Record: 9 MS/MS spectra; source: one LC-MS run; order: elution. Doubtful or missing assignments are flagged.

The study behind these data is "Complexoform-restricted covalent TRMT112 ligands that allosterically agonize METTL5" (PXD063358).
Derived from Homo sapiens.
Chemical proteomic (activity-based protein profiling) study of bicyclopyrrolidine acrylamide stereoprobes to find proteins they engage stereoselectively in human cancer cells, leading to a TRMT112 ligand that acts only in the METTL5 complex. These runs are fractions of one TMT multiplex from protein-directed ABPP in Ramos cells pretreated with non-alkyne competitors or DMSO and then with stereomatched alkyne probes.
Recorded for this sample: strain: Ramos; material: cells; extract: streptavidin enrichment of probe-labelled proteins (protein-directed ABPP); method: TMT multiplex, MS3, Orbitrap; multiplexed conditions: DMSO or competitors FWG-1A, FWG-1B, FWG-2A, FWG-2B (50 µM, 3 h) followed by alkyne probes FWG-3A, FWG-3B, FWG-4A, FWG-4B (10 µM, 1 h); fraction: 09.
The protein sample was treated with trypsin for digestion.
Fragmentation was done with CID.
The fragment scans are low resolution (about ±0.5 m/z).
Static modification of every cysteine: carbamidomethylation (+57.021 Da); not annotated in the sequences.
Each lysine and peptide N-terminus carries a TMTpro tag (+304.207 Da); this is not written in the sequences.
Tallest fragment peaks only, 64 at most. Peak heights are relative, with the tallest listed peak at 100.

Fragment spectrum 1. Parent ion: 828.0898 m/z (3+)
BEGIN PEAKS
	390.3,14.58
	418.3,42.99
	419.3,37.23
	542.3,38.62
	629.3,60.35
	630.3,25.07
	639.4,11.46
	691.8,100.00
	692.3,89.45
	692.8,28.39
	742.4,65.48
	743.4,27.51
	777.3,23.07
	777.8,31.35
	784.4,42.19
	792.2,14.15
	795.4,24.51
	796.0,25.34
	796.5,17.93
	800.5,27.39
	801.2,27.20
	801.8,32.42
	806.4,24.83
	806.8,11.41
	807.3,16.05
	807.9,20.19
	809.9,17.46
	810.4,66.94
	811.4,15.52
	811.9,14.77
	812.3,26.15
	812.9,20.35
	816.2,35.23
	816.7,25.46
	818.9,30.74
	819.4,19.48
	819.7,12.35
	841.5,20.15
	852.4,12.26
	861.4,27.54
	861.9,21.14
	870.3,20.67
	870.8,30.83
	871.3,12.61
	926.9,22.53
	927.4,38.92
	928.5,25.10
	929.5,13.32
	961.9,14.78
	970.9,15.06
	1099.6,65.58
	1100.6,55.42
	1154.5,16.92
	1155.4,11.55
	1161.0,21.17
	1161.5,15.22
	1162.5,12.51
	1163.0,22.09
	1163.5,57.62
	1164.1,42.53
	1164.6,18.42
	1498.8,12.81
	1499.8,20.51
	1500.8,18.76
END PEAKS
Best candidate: RGNLNFTCDGNSVISPVGNR picked at isotope +1 (80%)
Precursor neutral mass: 2481.248 Da (M+1 peak)
Assigned peaks: y5 = 542.3 | y6 = 629.3 | y6+i = 630.3 | b9^2 = 691.8 | y7 = 742.4 | y7+i = 743.4 | b11^2 = 777.8 | y15^2 or b12-18^2 = 811.9 | y8 = 841.5 | b13^2 = 870.8 | b14^2 = 927.4 | b15^2 = 970.9 | y11 = 1099.6 | y11+i = 1100.6 | b19^2 = 1154.5

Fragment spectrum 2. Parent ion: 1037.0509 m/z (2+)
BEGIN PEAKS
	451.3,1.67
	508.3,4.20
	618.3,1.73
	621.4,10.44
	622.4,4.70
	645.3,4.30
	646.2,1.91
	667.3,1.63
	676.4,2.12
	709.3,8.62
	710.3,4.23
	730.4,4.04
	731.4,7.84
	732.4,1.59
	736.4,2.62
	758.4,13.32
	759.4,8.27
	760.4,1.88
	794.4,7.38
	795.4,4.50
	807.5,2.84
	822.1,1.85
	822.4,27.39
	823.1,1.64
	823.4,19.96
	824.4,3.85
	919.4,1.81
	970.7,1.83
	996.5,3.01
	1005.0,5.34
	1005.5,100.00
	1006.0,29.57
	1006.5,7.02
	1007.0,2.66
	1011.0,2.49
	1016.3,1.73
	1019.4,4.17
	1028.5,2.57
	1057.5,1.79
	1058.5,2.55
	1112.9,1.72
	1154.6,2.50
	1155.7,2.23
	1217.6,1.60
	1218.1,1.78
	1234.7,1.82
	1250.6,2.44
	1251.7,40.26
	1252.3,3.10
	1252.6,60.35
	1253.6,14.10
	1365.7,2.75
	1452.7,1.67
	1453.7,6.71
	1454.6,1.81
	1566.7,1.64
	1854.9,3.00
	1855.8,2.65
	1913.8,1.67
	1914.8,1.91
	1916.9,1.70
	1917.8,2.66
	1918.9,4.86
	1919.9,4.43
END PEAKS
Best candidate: PM[Oxidation]CIPPSYADLGK (99%)
Theoretical neutral mass: 2072.0932 Da | Mass error: -2.9 ppm | Explained intensity: 25% | Cleavages seen: 8 of 12 | Source protein: Non-selective voltage-gated ion channel VDAC2 (VDAC2, P45880) | Precursor neutral mass: 2072.087 Da
Assigned peaks: y1 = 451.3 | y2 = 508.3 | y3 = 621.4 | y3+i = 622.4 | b3 = 709.3 | b3+i = 710.3 | y4 = 736.4 | a4 = 794.4 | y5 = 807.5 | b4 = 822.4 | y8 = 1154.6 | y8+i = 1155.7 | y9 = 1251.7 | b10 = 1452.7

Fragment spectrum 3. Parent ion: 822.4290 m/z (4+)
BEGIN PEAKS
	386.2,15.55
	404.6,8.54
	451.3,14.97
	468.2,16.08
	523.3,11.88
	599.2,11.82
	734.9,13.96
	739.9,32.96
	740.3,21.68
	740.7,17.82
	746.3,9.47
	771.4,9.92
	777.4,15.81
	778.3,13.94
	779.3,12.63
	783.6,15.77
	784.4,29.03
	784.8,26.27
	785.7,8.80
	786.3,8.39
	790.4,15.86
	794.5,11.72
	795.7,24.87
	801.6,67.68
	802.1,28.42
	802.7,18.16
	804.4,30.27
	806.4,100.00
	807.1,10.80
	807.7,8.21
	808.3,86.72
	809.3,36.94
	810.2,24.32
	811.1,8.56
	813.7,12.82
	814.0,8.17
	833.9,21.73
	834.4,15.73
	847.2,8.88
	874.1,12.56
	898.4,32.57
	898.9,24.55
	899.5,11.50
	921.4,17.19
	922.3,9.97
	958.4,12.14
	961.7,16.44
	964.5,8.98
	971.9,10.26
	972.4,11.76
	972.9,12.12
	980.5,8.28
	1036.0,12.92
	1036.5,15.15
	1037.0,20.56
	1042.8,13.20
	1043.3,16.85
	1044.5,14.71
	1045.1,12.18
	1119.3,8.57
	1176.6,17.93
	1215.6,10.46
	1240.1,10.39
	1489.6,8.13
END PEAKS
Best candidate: QLKDNTCVVEFQFM[Oxidation]LPTSHPNR picked at isotope +1 (90%)
Theoretical neutral mass: 3284.6931 Da | Explained intensity: 36% | Cleavages seen: 10 of 21 | Source protein: Acetyl-CoA carboxylase 1 (ACACA, Q13085) | Precursor neutral mass: 3285.687 Da (M+1 peak)
Assigned peaks: y3 = 386.2 | y4 = 523.3 | b7^2 = 734.9 | y12^2 = 746.3 | b8^2 = 784.4 | y7-18 = 790.4 | y13-18^2 = 801.6 | y7 = 808.3 | y7+i = 809.3 | b9^2 = 833.9 | b10^2 = 898.4 | y8 = 921.4 | y8+i = 922.3 | b3-17 or b19-18^3 = 961.7 | b11^2 = 972.4 | b12^2 = 1036.5 | y10 = 1215.6 | b15^2 = 1240.1

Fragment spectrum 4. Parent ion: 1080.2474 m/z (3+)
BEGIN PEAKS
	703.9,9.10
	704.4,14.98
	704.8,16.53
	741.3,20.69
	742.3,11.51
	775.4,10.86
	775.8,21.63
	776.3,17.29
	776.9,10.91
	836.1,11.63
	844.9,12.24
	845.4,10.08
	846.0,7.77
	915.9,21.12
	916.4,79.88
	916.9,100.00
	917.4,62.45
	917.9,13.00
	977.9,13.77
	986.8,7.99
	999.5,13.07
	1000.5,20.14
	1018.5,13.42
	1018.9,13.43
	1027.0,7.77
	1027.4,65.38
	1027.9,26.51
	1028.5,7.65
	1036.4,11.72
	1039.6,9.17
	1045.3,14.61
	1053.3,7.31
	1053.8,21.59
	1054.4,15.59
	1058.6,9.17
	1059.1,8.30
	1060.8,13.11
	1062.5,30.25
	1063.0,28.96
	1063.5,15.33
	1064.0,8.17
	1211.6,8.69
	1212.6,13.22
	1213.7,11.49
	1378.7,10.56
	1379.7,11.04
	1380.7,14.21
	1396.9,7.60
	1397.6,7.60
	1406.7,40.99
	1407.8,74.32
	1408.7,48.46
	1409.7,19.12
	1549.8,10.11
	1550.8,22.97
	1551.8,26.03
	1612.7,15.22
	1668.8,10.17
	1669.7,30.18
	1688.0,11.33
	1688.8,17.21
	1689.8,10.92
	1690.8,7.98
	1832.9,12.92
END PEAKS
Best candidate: unassigned
Precursor neutral mass: 3237.720 Da

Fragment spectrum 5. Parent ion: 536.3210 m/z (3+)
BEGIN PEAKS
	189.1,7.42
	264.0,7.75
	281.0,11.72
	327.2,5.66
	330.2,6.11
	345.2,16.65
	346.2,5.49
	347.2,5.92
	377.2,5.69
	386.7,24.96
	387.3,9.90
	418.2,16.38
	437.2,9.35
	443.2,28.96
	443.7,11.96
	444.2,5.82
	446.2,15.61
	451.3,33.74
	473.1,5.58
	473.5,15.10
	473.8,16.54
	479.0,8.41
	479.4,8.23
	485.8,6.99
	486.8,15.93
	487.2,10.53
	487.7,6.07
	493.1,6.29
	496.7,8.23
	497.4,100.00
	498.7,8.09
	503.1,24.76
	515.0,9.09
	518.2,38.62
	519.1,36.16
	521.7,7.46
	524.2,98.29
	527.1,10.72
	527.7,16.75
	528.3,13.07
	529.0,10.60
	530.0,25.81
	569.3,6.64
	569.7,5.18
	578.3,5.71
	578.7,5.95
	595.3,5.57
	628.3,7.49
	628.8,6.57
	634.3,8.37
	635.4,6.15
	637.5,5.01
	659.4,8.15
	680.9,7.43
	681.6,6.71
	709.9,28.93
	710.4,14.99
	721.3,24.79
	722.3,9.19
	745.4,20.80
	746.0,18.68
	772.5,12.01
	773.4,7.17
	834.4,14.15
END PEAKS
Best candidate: IQLLISTDATAR picked at isotope +1 (99%)
Theoretical neutral mass: 1604.9422 Da | Explained intensity: 20% | Cleavages seen: 6 of 11 | Source protein: ATP-dependent RNA helicase DDX51 (DDX51, Q8N8A6) | Precursor neutral mass: 1605.941 Da (M+1 peak)
Assigned peaks: y3 = 347.2 | b6^2 = 486.8 | a2 = 518.2 | b2-18 or b7-18^2 = 528.3 | parent-18^3 = 530.0 | y6 = 634.3 | b3 = 659.4 | b10^2 = 680.9 | y7 = 721.3 | y7+i = 722.3 | b4 = 772.5 | b4+i = 773.4 | y8 = 834.4

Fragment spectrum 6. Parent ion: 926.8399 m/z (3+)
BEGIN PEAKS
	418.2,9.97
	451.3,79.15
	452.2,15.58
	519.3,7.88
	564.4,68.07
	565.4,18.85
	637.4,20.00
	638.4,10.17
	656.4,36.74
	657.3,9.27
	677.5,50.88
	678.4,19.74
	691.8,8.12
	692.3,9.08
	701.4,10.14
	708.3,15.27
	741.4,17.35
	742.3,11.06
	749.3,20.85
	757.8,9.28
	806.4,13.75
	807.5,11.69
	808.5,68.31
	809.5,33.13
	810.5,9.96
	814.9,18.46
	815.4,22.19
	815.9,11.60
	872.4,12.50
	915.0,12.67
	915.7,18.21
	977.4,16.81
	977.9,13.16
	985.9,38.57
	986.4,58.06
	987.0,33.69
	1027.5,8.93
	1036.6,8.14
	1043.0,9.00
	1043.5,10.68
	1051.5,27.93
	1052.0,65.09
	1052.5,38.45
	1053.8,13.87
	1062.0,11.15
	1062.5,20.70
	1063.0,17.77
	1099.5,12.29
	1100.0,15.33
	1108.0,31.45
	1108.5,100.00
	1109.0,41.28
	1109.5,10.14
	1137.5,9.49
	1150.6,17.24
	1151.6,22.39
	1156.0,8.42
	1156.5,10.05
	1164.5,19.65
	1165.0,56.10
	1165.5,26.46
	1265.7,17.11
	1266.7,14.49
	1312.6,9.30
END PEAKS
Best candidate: ITHPNFNGNTLDNDIMLIK (99%)
Theoretical neutral mass: 2777.5031 Da | Mass error: -1.9 ppm | Explained intensity: 53% | Cleavages seen: 10 of 18 | Source protein: Trypsin (P00761) | Precursor neutral mass: 2777.498 Da
Assigned peaks: b1 = 418.2 | y1 = 451.3 | y1+i = 452.2 | b2 = 519.3 | y2 = 564.4 | y2+i = 565.4 | b3 = 656.4 | b3+i = 657.3 | y3 = 677.5 | y3+i = 678.4 | y4 = 808.5 | y4+i = 809.5 | b12^2 = 814.9 | b13^2 = 872.4 | b15^2 = 986.4 | y6 = 1036.6 | b16^2 = 1052.0 | y16^2 = 1062.0 | b17^2 = 1108.5 | y7 = 1150.6 | b18^2 = 1165.0 | y8 = 1265.7 | y8+i = 1266.7

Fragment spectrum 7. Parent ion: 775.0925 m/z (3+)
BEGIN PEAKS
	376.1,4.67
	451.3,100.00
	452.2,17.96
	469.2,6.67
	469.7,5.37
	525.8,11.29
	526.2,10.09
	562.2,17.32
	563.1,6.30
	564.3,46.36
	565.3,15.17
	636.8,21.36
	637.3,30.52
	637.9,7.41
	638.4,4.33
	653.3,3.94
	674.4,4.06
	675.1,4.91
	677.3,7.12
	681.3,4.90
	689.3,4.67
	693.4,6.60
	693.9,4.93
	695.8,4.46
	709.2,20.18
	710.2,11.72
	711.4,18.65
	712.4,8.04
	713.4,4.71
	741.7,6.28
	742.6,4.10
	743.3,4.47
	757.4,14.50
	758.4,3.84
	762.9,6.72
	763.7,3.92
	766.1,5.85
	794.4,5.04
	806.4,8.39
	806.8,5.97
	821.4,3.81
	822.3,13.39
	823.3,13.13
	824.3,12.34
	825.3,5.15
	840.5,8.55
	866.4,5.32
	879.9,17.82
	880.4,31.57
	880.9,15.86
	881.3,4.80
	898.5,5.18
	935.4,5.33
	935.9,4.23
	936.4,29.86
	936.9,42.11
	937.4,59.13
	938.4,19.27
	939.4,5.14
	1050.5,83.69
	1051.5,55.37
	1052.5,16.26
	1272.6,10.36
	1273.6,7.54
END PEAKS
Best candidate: GWEFILPYDGEFIK picked at isotope +1 (99%)
Theoretical neutral mass: 2321.2593 Da | Explained intensity: 61% | Cleavages seen: 7 of 13 | Source protein: DNA-directed RNA polymerase III subunit RPC5 (POLR3E, Q9NVU0) | Precursor neutral mass: 2322.256 Da (M+1 peak)
Assigned peaks: y1 = 451.3 | y1+i = 452.2 | b6^2 = 525.8 | y2 = 564.3 | y2+i = 565.3 | y8^2 = 637.3 | b3 = 677.3 | y3 = 711.4 | y3+i = 712.4 | b4-18 or b11^2 = 806.4 | y4 = 840.5 | b12^2 = 880.4 | b13^2 = 936.9 | b5 = 937.4 | b5+i = 938.4 | b6 = 1050.5 | b6+i = 1051.5 | y8 = 1272.6 | y8+i = 1273.6

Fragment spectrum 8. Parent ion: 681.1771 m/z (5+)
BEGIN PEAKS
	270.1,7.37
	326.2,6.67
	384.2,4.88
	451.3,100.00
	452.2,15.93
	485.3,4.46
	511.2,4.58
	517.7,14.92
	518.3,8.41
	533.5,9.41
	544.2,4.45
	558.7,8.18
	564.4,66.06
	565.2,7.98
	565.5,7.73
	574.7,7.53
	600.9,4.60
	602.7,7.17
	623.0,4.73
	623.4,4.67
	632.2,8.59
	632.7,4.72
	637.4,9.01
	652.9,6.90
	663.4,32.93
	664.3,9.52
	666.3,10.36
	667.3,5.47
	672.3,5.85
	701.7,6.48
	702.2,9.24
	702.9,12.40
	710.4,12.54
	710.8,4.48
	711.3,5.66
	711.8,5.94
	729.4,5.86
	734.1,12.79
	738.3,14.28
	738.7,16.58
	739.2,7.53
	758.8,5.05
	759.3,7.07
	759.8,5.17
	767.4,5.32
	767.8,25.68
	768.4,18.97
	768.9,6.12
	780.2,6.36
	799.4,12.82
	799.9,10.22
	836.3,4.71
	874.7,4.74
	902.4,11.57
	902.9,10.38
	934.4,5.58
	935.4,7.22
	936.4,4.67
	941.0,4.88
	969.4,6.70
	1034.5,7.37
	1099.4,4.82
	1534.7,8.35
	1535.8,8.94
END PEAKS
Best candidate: TFITSDFM[Oxidation]TGIPATPGNEIPVEVVLK picked at isotope +1 (90%)
Theoretical neutral mass: 3399.8497 Da | Explained intensity: 51% | Cleavages seen: 12 of 25 | Source protein: GMP synthase [glutamine-hydrolyzing] (GMPS, P49915) | Precursor neutral mass: 3400.849 Da (M+1 peak)
Assigned peaks: y1 = 451.3 | y1+i = 452.2 | y7^2 = 544.2 | b7^2 = 558.7 | y2 = 564.4 | y2+i = 565.2 | y8^2 = 600.9 | b8^2 = 632.2 | y3 = 663.4 | y3+i = 664.3 | b3 = 666.3 | b3+i = 667.3 | b4 = 767.4 | b11^2 = 767.8 | y12^2 = 799.4 | b14^2 = 902.4 | b6 = 969.4 | b11 = 1534.7 | b11+i = 1535.8

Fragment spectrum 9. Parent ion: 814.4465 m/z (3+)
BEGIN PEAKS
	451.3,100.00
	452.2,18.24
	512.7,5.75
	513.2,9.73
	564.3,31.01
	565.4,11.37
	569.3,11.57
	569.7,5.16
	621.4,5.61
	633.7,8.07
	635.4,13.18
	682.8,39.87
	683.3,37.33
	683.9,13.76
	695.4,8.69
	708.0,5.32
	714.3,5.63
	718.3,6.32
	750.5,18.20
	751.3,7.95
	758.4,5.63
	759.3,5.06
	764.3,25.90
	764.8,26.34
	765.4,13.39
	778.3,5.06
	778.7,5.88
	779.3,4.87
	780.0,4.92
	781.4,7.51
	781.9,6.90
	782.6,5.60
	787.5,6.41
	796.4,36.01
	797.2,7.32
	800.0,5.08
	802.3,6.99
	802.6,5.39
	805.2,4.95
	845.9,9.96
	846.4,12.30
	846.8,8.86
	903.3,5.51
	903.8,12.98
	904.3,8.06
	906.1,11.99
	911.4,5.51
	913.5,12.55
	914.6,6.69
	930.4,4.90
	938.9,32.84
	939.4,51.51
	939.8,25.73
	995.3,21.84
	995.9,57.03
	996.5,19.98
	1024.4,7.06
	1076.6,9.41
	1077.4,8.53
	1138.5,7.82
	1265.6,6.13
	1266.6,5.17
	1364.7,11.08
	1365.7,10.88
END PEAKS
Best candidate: TNFDELLQVYYDAIK picked at isotope +1 (98%)
Theoretical neutral mass: 2439.3183 Da | Explained intensity: 53% | Cleavages seen: 10 of 14 | Source protein: Fanconi anemia group J protein (BRIP1, Q9BX63) | Precursor neutral mass: 2440.318 Da (M+1 peak)
Assigned peaks: y1 = 451.3 | y1+i = 452.2 | y2 = 564.3 | y2+i = 565.4 | b7^2 = 569.3 | b8^2 = 633.7 | y3 = 635.4 | b9^2 = 682.8 | y4 = 750.5 | y4+i = 751.3 | b10^2 = 764.8 | b11^2 = 846.4 | b12^2 = 903.8 | b5 = 911.4 | y5 = 913.5 | y5+i = 914.6 | b13^2 = 939.4 | b14^2 = 995.9 | b6 = 1024.4 | y6 = 1076.6 | b8 = 1265.6 | b8+i = 1266.6 | b9 = 1364.7 | b9+i = 1365.7